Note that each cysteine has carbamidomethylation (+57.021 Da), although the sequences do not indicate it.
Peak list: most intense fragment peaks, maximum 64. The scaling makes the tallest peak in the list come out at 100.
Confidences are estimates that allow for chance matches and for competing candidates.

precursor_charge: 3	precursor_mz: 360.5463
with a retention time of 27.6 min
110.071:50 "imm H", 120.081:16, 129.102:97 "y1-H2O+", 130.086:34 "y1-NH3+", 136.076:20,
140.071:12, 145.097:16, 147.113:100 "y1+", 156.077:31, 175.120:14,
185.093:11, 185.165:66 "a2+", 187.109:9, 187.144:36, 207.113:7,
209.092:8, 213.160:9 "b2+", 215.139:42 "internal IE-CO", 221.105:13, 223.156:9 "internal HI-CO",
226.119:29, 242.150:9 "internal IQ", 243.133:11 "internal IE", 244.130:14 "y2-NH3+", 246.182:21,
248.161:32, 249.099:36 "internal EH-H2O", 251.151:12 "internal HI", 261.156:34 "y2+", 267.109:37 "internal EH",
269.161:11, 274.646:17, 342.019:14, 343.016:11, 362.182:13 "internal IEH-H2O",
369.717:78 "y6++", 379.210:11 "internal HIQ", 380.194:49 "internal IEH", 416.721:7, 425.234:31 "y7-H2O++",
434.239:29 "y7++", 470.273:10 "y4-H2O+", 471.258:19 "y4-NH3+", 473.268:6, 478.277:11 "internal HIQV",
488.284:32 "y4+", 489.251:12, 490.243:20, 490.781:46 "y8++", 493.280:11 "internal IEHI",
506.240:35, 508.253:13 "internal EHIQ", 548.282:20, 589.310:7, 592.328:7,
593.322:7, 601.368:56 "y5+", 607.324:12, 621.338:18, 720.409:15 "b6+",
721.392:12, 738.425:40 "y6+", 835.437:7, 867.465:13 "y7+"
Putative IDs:
1. VIEHIQVNK (prob. 0.99)
PTMs: none | Precursor error: +3.3 ppm | Bonds covered: 8 of 8 | Source protein: Large ribosomal subunit protein uL22 (rpl17, Q7T1K0) | Location: 113-121 | Organism: Danio rerio | Order taken from the database: none

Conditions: Source organism: Danio rerio. Zebrafish carrying CRISPR knockout alleles of naa80, the actin N-terminal acetyltransferase, were used to test whether Naa80 acetylates actins in vivo. Skeletal muscle, heart and gut from wild-type, heterozygous and homozygous (two allele) adult fish were analysed by shotgun proteomics to read actin N-terminal acetylation status. The sample: material: gut; genotype: wild type. Proteolysis was carried out with trypsin. Spectra from Orbitrap Exploris 480, fragmentation method HCD.